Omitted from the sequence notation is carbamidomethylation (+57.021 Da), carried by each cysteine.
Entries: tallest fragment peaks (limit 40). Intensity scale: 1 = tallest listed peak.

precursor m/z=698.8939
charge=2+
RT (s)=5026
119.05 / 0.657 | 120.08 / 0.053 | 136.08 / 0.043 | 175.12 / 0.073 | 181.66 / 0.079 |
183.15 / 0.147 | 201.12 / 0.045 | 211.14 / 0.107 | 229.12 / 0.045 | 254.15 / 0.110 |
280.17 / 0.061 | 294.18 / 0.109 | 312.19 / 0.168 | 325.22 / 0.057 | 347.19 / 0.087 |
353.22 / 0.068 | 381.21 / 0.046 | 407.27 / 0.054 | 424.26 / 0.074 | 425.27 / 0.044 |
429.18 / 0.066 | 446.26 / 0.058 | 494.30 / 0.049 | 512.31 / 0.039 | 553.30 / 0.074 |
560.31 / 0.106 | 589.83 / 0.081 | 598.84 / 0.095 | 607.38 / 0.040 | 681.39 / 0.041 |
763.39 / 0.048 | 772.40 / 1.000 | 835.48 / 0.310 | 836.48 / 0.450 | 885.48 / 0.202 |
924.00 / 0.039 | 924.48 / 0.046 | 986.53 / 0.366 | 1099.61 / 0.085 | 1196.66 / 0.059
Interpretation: LSPLTLPDSAQVR - high, 99%
Theoretical neutral mass: 1395.7722 Da; Share of listed intensity explained: 53%; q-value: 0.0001; From protein: Transcription-repair-coupling factor (mfd, P9WMQ5); Location: 1142-1154; Organism: Mycobacterium tuberculosis
Fragment ions:
mz,ion
175.12,y1
560.31,y5
772.40,y7
885.48,y8
986.53,y9
1099.61,y10
1196.66,y11
598.84,y11++
201.12,b2
512.31,b5
589.83,y11-H2O++
280.17,b3-H2O
494.30,b5-H2O
607.38,b6-H2O
183.15,int(PL-CO)
211.14,int(PL)
294.18,int(PLT-H2O)
312.19,int(PLT)
425.27,int(PLTL)

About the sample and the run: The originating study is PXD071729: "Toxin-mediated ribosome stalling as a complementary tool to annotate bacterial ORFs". Organism of origin: Mycobacterium tuberculosis H37Rv. The digest was prepared with trypsin. Instrument | Orbitrap Eclipse.